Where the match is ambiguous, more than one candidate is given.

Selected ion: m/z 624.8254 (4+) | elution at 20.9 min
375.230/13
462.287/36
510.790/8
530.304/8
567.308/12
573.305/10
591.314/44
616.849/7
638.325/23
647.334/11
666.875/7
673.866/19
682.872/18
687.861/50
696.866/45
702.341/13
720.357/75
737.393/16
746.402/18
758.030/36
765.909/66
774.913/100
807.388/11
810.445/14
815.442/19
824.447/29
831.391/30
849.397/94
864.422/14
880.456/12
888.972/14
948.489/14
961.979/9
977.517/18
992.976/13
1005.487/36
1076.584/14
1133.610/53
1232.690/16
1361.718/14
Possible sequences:
* ESAKPPQQRPSSVVGVEEESSIR	90%
Calculated mass: 2495.2616 Da; Bonds covered: 7 of 22; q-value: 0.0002; Protein's organism: Arabidopsis thaliana; Residues the ladder does not order: E1-S12, E19-R23
Matched peaks: y5 (591.314) | y6 +E (720.357) | y7 +E (849.397) | y9 +GV (1005.487) | b12 2+ (647.334) | b13 2+ +V (696.866) | b14 2+ +V (746.402) | b15 2+ +G (774.913) | b16 2+ +V (824.447) | b17 2+ +E (888.972) | y5-H2O (573.305) | y6-H2O (702.341) | y7-H2O (831.391) | b12-H2O 2+ (638.325) | b13-H2O 2+ (687.861) | b14-H2O 2+ (737.393) | b15-H2O 2+ (765.909) | b16-H2O 2+ (815.442) | b17-NH3 2+ (880.456)

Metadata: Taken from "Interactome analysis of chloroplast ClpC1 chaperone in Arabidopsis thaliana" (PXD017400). Derived from Arabidopsis thaliana. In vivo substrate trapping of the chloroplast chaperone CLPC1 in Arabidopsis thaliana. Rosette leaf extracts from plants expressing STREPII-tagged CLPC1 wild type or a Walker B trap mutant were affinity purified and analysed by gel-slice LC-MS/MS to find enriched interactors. Digested with trypsin. What were the spectra measured on? Q Exactive.